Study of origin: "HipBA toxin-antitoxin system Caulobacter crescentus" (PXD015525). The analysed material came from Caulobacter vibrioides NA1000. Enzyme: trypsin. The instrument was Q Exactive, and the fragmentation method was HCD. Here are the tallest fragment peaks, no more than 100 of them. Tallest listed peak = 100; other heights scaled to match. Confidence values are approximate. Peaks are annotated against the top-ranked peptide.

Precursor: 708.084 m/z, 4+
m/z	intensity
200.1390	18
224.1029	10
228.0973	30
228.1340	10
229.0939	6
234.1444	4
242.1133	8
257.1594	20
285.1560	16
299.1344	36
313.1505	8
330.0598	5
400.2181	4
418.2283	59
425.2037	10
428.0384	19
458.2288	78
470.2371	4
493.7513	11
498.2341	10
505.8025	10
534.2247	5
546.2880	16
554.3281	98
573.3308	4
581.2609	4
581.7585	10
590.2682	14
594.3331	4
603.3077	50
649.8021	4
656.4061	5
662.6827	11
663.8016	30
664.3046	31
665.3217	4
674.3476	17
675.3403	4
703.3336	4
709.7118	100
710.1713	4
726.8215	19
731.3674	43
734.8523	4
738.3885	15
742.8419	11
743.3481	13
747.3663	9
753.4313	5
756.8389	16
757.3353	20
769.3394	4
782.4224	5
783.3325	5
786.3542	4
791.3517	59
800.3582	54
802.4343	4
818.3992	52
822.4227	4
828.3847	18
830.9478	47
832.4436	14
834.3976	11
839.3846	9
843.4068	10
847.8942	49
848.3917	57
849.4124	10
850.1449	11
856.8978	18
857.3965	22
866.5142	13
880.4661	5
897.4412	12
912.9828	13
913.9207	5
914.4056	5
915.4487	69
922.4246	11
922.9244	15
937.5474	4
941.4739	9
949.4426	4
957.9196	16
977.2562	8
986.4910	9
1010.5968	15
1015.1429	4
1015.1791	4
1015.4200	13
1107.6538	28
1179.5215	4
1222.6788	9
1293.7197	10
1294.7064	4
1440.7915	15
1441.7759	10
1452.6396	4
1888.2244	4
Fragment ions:
* 224.1029 = PSG-H2O internal
* 229.0939 = b2
* 234.1444 = y2
* 242.1133 = PSG internal
* 313.1505 = APSG internal
* 400.2181 = y4-H2O
* 418.2283 = y4
* 458.2288 = y11++
* 493.7513 = y12++
* 546.2880 = y6
* 581.2609 = b11-H2O++
* 581.7585 = b11-NH3++
* 590.2682 = b11++
* 603.3077 = y7
* 663.8016 = b12++
* 664.3046 = b12++ 13C
* 674.3476 = y8
* 731.3674 = y9
* 756.8389 = b13++
* 757.3353 = b13++ 13C
* 791.3517 = b14-H2O++
* 800.3582 = b14++
* 818.3992 = y10
* 847.8942 = b15-H2O++
* 848.3917 = b15-NH3++
* 856.8978 = b15++
* 857.3965 = b15++ 13C
* 897.4412 = y11-H2O
* 915.4487 = y11
* 922.4246 = b16++
* 922.9244 = b16++ 13C
* 986.4910 = y12
* 1179.5215 = b11
Call: NNAGGHYNHTLFWSLMAPSGAGGAPSSK
Confidence: confident
Molecular formula: C124H181N37O38S | Intensity explained: 50% | Cleavages seen: 15 of 27 | Protein: Superoxide dismutase (CCNA_01855, A0A0H3C8Y7) | Location: 104-131 | Precursor neutral mass: 2828.307 Da